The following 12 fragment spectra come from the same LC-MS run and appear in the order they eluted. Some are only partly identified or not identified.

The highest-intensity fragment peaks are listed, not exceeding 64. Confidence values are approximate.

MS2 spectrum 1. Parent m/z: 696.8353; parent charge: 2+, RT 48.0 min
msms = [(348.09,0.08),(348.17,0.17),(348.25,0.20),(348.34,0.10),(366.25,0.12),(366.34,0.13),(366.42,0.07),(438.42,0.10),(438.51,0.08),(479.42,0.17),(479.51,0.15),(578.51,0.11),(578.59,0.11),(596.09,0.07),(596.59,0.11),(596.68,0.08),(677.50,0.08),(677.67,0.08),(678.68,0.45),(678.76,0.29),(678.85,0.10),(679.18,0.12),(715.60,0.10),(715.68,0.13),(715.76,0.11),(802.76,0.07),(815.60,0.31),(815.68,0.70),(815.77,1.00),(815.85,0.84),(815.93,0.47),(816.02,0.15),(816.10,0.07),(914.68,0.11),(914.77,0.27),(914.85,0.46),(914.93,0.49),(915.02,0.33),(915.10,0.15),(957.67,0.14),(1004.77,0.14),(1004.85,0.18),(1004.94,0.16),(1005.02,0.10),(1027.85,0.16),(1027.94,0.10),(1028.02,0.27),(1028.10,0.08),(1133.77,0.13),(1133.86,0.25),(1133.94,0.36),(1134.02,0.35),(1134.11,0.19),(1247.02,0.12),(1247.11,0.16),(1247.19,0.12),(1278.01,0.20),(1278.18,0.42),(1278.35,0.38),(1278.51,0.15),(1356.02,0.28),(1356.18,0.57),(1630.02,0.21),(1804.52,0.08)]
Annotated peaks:
348.34 b(3)-H2O
366.34 b(3)
479.42 b(4)
578.51 b(5)
596.09 y(10) 2+
678.68 y(6)
715.68 b(6)
802.76 b(7)
815.77 y(7)
914.93 y(8)
1004.85 b(9)
1028.02 y(9)
1133.94 b(10)
1247.02 b(11)
1278.01 y(11)
Candidates, best first:
- DSYLVHSSDEIK: 90%
Formula: C60H93N15O23

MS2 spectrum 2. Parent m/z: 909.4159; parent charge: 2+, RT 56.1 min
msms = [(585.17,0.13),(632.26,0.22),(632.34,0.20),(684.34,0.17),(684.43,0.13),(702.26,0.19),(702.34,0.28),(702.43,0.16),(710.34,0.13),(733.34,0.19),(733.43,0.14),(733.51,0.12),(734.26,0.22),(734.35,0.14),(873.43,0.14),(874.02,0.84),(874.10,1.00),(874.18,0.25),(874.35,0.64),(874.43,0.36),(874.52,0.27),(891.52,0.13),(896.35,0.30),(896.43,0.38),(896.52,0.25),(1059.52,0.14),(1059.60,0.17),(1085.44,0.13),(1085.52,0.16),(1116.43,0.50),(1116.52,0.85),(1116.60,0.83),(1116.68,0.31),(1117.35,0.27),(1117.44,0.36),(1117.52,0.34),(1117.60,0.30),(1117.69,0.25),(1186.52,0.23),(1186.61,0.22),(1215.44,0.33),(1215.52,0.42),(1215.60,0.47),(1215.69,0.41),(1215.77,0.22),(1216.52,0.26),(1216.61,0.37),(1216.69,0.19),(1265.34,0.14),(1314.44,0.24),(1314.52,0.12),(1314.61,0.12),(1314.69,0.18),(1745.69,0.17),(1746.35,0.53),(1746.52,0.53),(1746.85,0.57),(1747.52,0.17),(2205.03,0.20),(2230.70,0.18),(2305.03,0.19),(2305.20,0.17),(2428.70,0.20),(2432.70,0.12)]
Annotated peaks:
585.17 b(6)-H2O
632.26 y(6)
684.34 b(7)-H2O
702.34 b(7)
733.34 y(7)
874.10 y(16) 2+
896.43 y(8)
1059.60 y(9)
1085.52 b(10)
1116.52 y(10)
1186.52 b(11)
1215.60 y(11)
1314.44 b(13) or y(12)
1746.85 y(16)
Candidates, best first:
- AEN(deam)TSVVGYYTGANSQR: 90%
Formula: C76H116N22O30

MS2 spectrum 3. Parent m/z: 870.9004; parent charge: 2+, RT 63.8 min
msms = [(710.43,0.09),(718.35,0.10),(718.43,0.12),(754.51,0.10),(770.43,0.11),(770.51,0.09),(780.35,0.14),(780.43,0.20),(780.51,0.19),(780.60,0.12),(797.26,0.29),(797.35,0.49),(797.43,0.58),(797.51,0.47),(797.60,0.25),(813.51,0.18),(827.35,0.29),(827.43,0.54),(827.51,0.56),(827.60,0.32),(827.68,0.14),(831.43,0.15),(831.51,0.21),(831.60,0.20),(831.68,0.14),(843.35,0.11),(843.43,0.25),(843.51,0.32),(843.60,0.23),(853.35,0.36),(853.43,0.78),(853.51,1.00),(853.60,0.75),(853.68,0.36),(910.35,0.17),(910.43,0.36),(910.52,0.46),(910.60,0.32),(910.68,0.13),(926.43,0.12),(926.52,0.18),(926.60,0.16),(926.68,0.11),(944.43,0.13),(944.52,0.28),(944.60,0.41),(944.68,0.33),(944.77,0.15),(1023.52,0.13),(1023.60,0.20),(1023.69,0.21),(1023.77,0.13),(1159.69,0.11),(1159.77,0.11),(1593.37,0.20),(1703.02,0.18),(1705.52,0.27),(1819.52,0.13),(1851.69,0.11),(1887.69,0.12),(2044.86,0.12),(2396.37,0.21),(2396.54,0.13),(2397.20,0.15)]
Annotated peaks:
710.43 y(7)
718.43 b(7)
780.43 y(8)-NH3
797.43 y(8)
813.51 b(8)-H2O
831.51 b(8)
910.52 y(9)
926.52 b(9)-H2O
944.60 b(9)
1023.69 y(10)
1159.77 b(12)
Candidates, best first:
- SLTSDDVIISGASC(cam)TTN: 90%
Formula: C69H117N19O31S

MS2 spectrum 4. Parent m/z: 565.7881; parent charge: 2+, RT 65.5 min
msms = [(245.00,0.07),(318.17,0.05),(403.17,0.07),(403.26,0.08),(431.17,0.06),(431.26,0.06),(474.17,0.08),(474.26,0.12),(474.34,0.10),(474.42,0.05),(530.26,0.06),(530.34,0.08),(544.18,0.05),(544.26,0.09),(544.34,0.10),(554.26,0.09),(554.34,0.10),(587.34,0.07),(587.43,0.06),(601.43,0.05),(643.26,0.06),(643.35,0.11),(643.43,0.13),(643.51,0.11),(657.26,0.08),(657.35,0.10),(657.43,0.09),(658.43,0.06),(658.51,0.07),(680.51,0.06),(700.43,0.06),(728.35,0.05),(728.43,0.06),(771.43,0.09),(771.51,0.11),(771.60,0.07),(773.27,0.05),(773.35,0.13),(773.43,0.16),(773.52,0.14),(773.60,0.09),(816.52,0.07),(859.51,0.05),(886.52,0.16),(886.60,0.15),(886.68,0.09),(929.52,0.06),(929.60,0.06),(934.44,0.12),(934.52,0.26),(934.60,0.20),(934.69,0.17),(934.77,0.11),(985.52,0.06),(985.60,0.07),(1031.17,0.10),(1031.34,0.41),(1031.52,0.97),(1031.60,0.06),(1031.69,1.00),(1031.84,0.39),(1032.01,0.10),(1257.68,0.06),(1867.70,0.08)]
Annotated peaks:
245.00 b(2)
403.26 y(3)
474.26 y(4)
544.34 b(5)
587.34 y(5)
657.35 b(6)
700.43 a(7)
728.43 b(7)
773.43 y(7)
886.52 y(8)
Candidates, best first:
- DEIDALALDR: 90%
Formula: C47H79N13O19

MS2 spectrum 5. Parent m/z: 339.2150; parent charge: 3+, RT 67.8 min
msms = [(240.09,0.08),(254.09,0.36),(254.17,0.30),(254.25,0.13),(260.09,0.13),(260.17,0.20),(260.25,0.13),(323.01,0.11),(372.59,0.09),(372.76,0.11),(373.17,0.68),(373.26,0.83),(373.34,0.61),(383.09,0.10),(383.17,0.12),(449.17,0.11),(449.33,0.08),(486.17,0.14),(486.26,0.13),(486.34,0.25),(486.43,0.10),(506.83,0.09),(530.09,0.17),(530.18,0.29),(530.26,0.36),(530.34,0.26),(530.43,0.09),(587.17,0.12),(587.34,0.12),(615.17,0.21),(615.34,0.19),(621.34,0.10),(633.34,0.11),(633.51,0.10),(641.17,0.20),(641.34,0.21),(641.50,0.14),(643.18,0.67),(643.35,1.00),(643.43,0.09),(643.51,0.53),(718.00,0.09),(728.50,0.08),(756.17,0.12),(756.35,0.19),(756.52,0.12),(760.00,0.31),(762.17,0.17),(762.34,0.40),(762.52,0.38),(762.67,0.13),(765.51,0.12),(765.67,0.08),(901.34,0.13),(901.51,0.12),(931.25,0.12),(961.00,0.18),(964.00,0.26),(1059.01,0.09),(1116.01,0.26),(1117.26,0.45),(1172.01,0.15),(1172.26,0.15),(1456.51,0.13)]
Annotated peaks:
254.09 b(2)
260.17 y(2)
373.26 y(3)
383.17 b(3)
486.34 y(4)
530.26 b(4)
633.34 y(5)
643.35 b(5)
728.50 a(6)
756.35 b(6)
762.34 y(6)
Candidates, best first:
- RPEFILLK: 99%
Formula: C49H82N12O11

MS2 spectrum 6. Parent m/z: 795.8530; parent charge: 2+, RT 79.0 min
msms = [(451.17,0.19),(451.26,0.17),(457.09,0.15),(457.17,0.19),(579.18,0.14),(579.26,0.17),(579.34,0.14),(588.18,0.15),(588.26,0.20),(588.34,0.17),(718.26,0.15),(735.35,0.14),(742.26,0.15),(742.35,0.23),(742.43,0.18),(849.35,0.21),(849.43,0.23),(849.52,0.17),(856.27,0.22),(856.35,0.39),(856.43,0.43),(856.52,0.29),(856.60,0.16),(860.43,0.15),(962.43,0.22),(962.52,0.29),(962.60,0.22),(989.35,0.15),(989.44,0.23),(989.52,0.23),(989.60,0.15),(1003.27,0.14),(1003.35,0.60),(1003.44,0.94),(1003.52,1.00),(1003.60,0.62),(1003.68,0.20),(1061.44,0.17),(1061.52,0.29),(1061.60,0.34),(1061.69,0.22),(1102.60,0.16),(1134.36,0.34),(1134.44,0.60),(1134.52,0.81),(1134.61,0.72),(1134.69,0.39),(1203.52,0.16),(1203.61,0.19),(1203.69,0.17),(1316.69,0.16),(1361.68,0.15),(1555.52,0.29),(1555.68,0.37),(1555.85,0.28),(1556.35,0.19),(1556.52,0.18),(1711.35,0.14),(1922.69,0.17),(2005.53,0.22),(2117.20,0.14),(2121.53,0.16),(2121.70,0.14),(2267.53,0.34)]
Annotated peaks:
451.17 y(3)
457.17 b(4)
579.26 y(4)
588.26 b(5)
718.26 b(6)-NH3
735.35 b(6)
742.35 y(5)
849.43 b(7)
856.43 y(6)
1003.52 y(7)
1134.52 y(8)
1361.68 y(10)
Candidates, best first:
- DNNLMFNYQFER: 99%
Formula: C70H99N19O22S

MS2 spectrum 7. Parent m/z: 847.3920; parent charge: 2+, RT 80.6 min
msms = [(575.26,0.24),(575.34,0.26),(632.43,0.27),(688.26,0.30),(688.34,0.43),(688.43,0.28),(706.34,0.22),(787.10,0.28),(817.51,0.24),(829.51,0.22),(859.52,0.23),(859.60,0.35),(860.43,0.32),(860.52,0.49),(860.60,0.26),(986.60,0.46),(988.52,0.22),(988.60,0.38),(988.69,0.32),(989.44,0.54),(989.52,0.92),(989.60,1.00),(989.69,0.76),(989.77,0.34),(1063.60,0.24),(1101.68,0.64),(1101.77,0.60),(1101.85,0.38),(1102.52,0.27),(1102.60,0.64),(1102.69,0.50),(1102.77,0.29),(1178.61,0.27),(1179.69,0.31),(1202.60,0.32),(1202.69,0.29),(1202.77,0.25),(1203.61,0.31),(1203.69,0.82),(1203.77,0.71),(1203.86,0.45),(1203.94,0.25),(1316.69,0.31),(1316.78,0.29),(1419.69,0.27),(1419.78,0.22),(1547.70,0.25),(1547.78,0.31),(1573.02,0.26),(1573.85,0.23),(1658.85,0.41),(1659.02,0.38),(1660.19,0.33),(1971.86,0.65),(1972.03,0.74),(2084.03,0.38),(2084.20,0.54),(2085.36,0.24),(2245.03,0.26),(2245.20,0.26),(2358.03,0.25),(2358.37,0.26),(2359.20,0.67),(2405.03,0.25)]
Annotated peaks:
575.34 b(5)-NH3
632.43 y(5)
688.43 b(6)-NH3
860.52 y(7)
989.60 y(8)
1102.60 y(9)
1203.69 y(10)
1316.69 y(11)
1419.69 b(12)
1547.78 b(13)
Candidates, best first:
- C(cam)GC(cam)LTLEDLDQ(deam)IQK: 30%
- C(cam)GC(cam)LTLEDLDQIQ(deam)K: 5%
The doubt is over which residue is modified.

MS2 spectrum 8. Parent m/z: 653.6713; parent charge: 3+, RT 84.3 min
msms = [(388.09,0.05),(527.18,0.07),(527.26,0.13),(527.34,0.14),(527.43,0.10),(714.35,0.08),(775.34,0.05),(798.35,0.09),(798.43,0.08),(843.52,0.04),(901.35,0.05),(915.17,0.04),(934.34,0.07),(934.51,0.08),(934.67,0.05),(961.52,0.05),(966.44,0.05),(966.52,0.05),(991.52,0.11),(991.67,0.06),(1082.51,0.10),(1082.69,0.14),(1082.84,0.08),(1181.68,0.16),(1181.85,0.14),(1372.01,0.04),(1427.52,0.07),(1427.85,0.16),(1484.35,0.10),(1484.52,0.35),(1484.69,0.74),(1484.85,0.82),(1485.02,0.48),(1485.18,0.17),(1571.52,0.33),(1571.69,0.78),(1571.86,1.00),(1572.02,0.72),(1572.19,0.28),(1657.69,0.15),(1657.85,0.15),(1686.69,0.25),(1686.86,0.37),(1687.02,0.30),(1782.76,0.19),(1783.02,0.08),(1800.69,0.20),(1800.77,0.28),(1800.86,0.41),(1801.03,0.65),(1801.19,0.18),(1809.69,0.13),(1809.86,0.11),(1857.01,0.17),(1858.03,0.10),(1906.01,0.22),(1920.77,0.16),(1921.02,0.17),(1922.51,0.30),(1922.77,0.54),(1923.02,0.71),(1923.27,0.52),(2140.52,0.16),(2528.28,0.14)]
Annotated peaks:
388.09 b(4)
527.34 y(5)
714.35 y(13) 2+
843.52 y(16) 2+
901.35 y(17) 2+
1082.69 y(10)
1181.68 y(11)
1427.85 y(13)
1484.85 y(14)
1571.86 y(15)
1801.03 y(17)
Candidates, best first:
- TGN(deam)NSGMDVSNLLKPALAR: 70%
- TGNN(deam)SGMDVSNLLKPALAR: 25%
The doubt is over which residue is modified.

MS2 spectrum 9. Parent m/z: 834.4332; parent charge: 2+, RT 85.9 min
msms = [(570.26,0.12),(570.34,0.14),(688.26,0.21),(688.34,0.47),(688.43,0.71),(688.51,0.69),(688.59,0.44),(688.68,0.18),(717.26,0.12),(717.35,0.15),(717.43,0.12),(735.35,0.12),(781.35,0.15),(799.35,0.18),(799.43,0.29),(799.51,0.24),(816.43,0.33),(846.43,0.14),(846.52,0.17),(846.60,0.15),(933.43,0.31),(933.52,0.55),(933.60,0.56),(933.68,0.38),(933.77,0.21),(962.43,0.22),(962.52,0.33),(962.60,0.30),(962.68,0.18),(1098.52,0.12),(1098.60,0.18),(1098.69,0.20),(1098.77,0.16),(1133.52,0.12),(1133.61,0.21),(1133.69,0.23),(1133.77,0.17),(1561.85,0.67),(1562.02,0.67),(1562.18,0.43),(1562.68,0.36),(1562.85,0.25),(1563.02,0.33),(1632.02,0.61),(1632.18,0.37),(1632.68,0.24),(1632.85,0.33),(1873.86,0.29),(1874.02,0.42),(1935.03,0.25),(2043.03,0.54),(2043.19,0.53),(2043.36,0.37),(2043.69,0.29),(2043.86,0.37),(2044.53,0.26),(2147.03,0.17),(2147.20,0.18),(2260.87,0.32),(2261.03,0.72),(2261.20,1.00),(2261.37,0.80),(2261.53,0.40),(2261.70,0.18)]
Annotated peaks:
688.43 y(6)
717.35 b(6)-H2O
735.35 b(6)
846.52 y(8)
933.60 y(9)
962.52 b(9)-H2O
1133.69 y(11)
Candidates, best first:
- EELYSISGTPPSLFK: 65%

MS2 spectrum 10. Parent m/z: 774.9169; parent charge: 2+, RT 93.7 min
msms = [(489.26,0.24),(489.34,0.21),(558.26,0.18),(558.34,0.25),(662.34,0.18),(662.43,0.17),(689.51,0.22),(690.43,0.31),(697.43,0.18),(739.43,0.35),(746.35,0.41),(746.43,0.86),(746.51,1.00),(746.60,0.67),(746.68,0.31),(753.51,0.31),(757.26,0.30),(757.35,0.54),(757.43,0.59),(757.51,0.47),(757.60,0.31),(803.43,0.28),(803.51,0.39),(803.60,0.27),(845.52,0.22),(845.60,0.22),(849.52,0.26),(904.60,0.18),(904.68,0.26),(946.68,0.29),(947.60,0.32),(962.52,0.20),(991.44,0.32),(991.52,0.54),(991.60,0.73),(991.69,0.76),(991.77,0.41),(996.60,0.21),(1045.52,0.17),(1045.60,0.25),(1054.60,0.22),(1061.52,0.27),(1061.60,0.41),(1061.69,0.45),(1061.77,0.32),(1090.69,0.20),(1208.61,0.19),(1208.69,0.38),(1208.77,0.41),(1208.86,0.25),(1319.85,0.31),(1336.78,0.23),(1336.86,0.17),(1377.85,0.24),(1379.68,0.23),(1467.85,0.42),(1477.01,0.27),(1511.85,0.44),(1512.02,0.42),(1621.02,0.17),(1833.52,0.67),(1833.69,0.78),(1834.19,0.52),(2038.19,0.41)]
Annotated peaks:
558.34 b(5)
690.43 y(6)
746.51 b(7)
803.51 y(7)
904.68 y(8)
946.68 a(9)
991.69 y(9)
1061.69 b(10)
1090.69 y(10)
1336.78 y(12)
Candidates, best first:
- LVDMVSTIDSLEVK: 80%

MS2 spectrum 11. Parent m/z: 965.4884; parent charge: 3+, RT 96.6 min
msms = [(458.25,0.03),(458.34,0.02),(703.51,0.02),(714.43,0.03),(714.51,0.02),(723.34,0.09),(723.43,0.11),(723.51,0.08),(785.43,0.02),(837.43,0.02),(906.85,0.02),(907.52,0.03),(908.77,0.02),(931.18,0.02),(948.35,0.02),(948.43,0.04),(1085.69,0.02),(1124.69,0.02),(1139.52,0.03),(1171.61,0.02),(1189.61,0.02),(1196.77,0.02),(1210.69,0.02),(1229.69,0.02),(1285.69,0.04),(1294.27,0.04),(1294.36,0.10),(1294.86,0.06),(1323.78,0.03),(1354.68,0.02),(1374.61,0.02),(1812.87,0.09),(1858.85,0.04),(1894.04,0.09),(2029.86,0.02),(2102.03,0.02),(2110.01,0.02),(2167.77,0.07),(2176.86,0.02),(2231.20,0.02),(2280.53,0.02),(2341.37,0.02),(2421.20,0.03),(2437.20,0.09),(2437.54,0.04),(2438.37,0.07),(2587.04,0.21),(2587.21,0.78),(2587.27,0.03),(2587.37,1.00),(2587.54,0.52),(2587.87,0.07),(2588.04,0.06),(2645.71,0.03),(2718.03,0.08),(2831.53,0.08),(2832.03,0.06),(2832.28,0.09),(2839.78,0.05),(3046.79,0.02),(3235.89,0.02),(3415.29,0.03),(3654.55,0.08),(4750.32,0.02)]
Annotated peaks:
458.25 y(4)
1139.52 y(21) 2+
1294.36 y(24) 2+
1374.61 b(25) 2+
2102.03 b(19)
2176.86 y(20)
2437.20 b(22)
2587.37 y(24)
Candidates, best first:
- (cam)-LHPLVTTAFNADFDGDQMAVHVPITK: 25%
- LH(cam)PLVTTAFNADFDGDQMAVHVPITK: 15%
The doubt is over which residue is modified.

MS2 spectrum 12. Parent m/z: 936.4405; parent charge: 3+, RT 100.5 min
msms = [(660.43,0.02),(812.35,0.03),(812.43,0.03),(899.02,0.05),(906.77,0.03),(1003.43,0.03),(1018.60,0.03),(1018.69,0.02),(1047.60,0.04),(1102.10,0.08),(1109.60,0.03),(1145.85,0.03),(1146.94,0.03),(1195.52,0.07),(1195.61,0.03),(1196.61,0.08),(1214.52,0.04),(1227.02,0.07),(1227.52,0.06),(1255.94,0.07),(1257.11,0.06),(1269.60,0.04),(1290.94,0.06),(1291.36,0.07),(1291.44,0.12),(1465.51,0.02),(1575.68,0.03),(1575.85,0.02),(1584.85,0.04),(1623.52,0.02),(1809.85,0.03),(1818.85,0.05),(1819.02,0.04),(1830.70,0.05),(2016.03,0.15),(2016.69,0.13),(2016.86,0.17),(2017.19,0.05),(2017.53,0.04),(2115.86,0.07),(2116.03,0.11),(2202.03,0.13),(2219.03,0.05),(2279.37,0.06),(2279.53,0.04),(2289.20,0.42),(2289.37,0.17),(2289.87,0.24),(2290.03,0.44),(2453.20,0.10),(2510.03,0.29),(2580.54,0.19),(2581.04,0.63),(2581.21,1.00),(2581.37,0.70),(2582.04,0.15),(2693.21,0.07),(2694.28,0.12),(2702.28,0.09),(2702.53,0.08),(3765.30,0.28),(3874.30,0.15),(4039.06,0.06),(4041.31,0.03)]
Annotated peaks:
812.35 y(14) 2+
899.02 y(24) 3+
1102.10 y(19) 2+
1145.85 y(20) 2+
1195.52 y(10)
1227.02 y(21) 2+
1255.94 y(22) 2+
1291.44 y(23) 2+
1465.51 b(14)
1623.52 y(14)
2016.69 y(17)
2116.03 y(18)
2289.87 y(20)
2453.20 y(21)
2510.03 y(22)
2581.21 y(23)
Candidates, best first:
- ILAGYSSVMFDGSHFPYAENLEMTK: 90%
Formula: C127H187N29O39S2

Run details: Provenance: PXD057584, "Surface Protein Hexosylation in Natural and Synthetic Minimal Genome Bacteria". Species in the dataset: Mycoplasmoides genitalium G37 and Mycoplasma mycoides subsp. capri str. GM12. Recorded for this sample: strain: JCVI-Syn3A; material: membrane-enriched cell fraction; genotype: synthetic minimal genome; medium: SP4 medium with 3 mg/mL maltose; time: stationary phase; extract: trypsin/Lys-C digest, C18 cleanup. Protein cleavage by trypsin. Acquired on LTQ Orbitrap Velos Pro. Fragment tolerance: 0.5 m/z.